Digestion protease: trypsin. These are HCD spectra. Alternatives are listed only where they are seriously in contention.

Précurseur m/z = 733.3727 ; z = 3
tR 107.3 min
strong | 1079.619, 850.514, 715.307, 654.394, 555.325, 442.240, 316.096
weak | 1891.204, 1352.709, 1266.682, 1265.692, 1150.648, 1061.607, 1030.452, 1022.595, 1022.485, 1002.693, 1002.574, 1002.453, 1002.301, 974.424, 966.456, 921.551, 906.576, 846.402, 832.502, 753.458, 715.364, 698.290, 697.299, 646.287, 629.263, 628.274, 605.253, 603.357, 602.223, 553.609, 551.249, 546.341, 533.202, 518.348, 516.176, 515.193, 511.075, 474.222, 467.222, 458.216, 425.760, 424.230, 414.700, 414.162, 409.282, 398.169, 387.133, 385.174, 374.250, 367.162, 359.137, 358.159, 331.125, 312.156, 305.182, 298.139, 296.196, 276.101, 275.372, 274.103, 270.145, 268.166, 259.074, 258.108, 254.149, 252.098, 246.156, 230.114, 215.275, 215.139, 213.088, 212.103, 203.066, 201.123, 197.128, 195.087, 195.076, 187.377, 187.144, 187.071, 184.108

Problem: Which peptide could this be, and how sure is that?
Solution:
  QM(ox)GAEISLSDAGTAPVVIHGTK | 0.99

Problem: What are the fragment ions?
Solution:
y3	305.182
y4	442.240
y5	555.325
y6	654.394
y7	753.458
y8	850.514
y8²⁺	425.760
y9	921.551
y10	1022.595
y11	1079.619
y12	1150.648
y13	1265.692
y14	1352.709
b2	276.101
b5	533.202
b6	646.287
b8	846.402
y4-H2O	424.230
y8-H2O	832.502
y11-H2O	1061.607
b2-CH4SO	212.103
b2-NH3	259.074
b3-NH3	316.096
b4-NH3	387.133
b5-H2O	515.193
b5-NH3	516.176
b6-H2O	628.274
b6-NH3	629.263
b7-H2O	715.307
b10-H2O	1030.452
int DA	187.071
int HG	195.087
int PV	197.128
int IS	201.123
int SD	203.066
int AGT	230.114
int GAE	258.108
int APV	268.166
int TAP	270.145
int SDA	274.103
int PVV	296.196
int SDAG	331.125
int PVVI	409.282
int PVVIH	546.341
int PVVIHG	603.357